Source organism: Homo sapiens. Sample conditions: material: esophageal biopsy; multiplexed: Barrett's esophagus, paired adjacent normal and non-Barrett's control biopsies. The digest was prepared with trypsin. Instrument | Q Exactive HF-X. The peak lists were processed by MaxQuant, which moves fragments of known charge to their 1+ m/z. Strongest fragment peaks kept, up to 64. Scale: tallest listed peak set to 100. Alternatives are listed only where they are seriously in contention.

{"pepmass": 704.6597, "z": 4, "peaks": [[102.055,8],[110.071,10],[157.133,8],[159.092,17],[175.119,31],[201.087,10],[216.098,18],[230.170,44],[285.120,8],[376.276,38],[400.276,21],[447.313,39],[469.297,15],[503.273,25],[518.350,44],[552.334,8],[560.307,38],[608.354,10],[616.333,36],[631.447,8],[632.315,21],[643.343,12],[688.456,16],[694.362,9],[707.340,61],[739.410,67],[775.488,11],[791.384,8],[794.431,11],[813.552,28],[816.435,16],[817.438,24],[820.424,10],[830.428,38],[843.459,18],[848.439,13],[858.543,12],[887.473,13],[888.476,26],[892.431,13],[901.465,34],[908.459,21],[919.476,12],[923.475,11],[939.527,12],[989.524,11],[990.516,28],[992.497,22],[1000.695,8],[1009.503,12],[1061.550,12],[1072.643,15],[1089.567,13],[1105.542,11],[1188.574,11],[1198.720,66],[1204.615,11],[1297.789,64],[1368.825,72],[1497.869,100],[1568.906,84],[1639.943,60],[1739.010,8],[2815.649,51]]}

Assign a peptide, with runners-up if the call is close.
(tmt)-K(tmt)SQGPLEVAEAAVSQSSGLAAK(tmt)
P(correct): 0.99

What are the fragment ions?
Imm-E at 102.055 | whole tag at 230.170 | y1 at 376.276 | y2 at 447.313 | y3 at 518.350 | y5 at 688.456 | y6 at 775.488 | b7 at 1198.720 | b8 at 1297.789 | b9 at 1368.825 | b10 at 1497.869 | b11 at 1568.906 | b12 at 1639.943 | b13 at 1739.010

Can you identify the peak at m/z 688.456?
m/z 688.456 corresponds to y5, i.e. the last 5 residues (GLAAK), charge 1+.

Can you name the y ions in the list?
y1, y2, y3, y5 and y6.

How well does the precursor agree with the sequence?
m/z (calc) = 704.6588; error = +1.3 ppm.

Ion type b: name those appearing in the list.
b7, b8, b9, b10, b11, b12 and b13.